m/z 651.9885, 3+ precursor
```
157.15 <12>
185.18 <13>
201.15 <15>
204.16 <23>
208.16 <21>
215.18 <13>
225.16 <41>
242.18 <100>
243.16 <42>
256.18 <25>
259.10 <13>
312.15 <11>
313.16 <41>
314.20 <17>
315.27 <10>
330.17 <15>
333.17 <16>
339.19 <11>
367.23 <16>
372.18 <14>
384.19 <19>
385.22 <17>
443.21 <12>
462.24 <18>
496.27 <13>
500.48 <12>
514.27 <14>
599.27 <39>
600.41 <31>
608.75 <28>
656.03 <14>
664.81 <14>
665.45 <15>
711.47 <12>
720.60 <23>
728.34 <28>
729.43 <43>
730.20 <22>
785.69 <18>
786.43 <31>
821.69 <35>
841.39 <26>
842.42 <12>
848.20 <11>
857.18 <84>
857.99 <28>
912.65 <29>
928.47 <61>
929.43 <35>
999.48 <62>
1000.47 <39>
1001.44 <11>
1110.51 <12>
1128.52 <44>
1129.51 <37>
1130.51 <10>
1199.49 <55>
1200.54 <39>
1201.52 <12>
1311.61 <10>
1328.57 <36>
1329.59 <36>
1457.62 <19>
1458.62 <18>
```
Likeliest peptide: LQAALEEAEASLEHEEGK (0.50); alternatively IQAALEEAEASLEHEEGK (0.50)
I/L variants: identical fragment masses.
Neutral mass: 1952.944 Da
Fragment ions, assuming the first: b(3)++ = 157.15; y(2) = 204.16; b(2)-NH3 = 225.16; b(2) = 242.18; b(3) = 313.16; y(3) = 333.17; b(4)-NH3 = 367.23; b(4) = 384.19; y(4) = 462.24; y(9)++ = 500.48; y(5) = 599.27; y(12)-H2O++ = 656.03; y(12)++ = 664.81; y(6) = 728.34; y(13)++ = 729.43; y(14)++ = 785.69; y(15)++ = 821.69; y(7) = 841.39; y(7) 13C = 842.42; y(16)++ = 857.18; y(8) = 928.47; y(8) 13C = 929.43; y(9) = 999.48; y(9) 13C = 1000.47; y(10)-H2O = 1110.51; y(10) = 1128.52; y(10) 13C = 1129.51; y(11) = 1199.49; y(11) 13C = 1200.54; y(12)-NH3 = 1311.61; y(12) = 1328.57; y(12) 13C = 1329.59; y(13) = 1457.62; y(13) 13C = 1458.62

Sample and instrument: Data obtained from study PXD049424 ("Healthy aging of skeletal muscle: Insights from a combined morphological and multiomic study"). The sample originates from Homo sapiens. Conditions of this sample: material: skeletal muscle biopsy; clinical group: healthy (no neuromuscular disorder); extract: whole tissue protein lysate, tryptic digest. The peptides come from proteins digested with trypsin. The mass spectrometer used was Orbitrap Fusion Lumos, with HCD as the fragmentation method. Fragment m/z values are accurate only to about 0.5.